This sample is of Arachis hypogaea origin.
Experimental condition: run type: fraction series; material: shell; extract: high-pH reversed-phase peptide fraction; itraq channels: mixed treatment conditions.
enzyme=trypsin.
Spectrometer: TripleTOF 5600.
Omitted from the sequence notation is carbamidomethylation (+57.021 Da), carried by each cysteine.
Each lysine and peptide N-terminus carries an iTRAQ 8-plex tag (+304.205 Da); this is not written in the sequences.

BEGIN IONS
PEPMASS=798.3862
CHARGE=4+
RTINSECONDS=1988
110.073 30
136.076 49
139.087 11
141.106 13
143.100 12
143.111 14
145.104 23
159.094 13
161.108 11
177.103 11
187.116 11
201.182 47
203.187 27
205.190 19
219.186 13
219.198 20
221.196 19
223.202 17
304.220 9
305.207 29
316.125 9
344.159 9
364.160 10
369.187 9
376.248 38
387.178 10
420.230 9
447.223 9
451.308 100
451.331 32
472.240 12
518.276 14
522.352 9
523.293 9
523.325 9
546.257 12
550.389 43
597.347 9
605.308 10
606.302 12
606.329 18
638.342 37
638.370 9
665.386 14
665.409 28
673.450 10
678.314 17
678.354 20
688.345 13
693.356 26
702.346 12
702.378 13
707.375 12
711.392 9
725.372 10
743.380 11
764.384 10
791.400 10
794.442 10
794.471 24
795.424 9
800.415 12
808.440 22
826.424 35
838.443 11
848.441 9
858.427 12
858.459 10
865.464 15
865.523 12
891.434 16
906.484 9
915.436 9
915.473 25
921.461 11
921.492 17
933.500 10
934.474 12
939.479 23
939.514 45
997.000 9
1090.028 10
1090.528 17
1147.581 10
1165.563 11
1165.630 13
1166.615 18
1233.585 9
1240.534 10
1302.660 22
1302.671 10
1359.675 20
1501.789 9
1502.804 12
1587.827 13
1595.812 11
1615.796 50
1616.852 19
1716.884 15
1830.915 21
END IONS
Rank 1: AFDSTLPEHTVNVNYEGFAEDVK (confident, 99%)
Formula: C129[13C]14H216N34[15N]2O46
Error: -28.9 ppm
Share of listed intensity explained: 47%
Organism: Arachis hypogaea
Order not fixed by the main ion series: P7-E8, E16-G17
Peaks accounted for:
imm(H) 110.073
imm(Y) 136.076
tag ion 305.207
int. PEH 364.160
b1+ 376.248
y1+ 451.308
b2+ 523.325
y2+ 550.389
b3+ 638.342
y3+ 665.409
int. PEHTVN 678.314
b10-H2O++ 693.356
b10++ 702.346
b4-H2O+ 707.375
b4+ 725.372
y4+ 794.442
b12-NH3++ 800.415
b5-H2O+ 808.440
b5+ 826.424
y5-NH3+ 848.441
b13++ 858.459
y5+ 865.464
b14-H2O++ 906.484
b14++ 915.473
b6-H2O+ 921.492
b6+ 939.514
b15++ 997.000
b17++ 1090.028
b17++ 13C 1090.528
b8-H2O+ 1147.581
b8+ 1165.630
b8+ 13C 1166.615
y19++ 1233.585
b9+ 1302.660
b11+ 1502.804
prec++ 1595.812
b12+ 1616.852